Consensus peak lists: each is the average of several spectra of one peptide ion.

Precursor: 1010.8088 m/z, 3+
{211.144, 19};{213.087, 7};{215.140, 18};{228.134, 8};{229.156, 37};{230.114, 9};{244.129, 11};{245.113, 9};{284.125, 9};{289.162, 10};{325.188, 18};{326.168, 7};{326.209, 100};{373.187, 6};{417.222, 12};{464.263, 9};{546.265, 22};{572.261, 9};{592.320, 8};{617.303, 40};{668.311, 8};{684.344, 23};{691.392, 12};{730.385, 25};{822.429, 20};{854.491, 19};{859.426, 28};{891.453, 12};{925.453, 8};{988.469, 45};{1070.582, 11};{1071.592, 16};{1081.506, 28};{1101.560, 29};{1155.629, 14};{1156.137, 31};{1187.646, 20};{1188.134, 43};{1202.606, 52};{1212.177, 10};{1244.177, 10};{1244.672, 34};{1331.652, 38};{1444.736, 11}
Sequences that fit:
#1 GVGHIQVMCPGFAADCLETLEEIAEQNR [confident, 99%]
Modifications: none; Monoisotopic mass: 3029.4045 Da; Matched intensity: 44%; Protein's organism: Escherichia coli
Fragment assignments:
| m/z | ion |
|---|---|
| 215.140 | int TL |
| 228.134 | int QV |
| 289.162 | y2 |
| 373.187 | int PGFA |
| 417.222 | y3 |
| 464.263 | b5 |
| 546.265 | y4 |
| 592.320 | b6 |
| 617.303 | y5 |
| 691.392 | b7 |
| 730.385 | y6 |
| 822.429 | b8 |
| 859.426 | y7 |
| 925.453 | b9 |
| 988.469 | y8 |
| 1101.560 | y9 |
| 1202.606 | y10 |
| 1331.652 | y11 |
| 1444.736 | y12 |

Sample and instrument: Sample species: Escherichia coli. Fragmented using HCD.